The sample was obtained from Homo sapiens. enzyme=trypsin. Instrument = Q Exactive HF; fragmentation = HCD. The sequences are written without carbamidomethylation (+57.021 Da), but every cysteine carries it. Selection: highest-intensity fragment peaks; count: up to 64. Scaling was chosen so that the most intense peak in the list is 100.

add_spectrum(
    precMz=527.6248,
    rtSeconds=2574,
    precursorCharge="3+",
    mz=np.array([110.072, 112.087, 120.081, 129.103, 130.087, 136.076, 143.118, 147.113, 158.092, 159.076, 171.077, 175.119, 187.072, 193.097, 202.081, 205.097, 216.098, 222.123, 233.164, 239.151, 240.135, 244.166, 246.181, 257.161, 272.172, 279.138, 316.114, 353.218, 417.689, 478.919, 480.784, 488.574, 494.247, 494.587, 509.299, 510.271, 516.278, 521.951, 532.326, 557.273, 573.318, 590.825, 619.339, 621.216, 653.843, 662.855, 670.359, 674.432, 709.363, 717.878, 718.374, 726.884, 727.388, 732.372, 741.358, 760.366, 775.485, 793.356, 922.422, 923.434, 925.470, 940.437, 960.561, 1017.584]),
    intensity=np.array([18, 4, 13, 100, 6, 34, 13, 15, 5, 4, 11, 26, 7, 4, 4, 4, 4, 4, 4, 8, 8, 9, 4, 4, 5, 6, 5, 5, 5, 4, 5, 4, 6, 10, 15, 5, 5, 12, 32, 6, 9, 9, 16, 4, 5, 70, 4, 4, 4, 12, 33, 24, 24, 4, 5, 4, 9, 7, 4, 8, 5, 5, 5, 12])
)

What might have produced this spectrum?
KQSGYGGQTK(me)PIFR
Estimated probability: 0.90
Alternatives: none close

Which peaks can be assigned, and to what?
175.119 → y1
532.326 → y4
674.432 → y5
775.485 → y6
960.561 → y8
480.784 → y8^2
1017.584 → y9
509.299 → y9^2
590.825 → y10^2
619.339 → y11^2
662.855 → y12^2
726.884 → y13^2
257.161 → b2
158.092 → y1-NH3
653.843 → y12-H2O^2
717.878 → y13-H2O^2
718.374 → y13-NH3^2
239.151 → b2-H2O
240.135 → b2-NH3
120.081 → b2-H2O^2
521.951 → parent-NH3^3
216.098 → internal-QS
244.166 → internal-TK(me)
112.087 → imm R-NH3
136.076 → imm Y
727.388 → y13^2 M+1

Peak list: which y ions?
y1, y4, y5, y6, y8, y9, y10, y11, y12 and y13.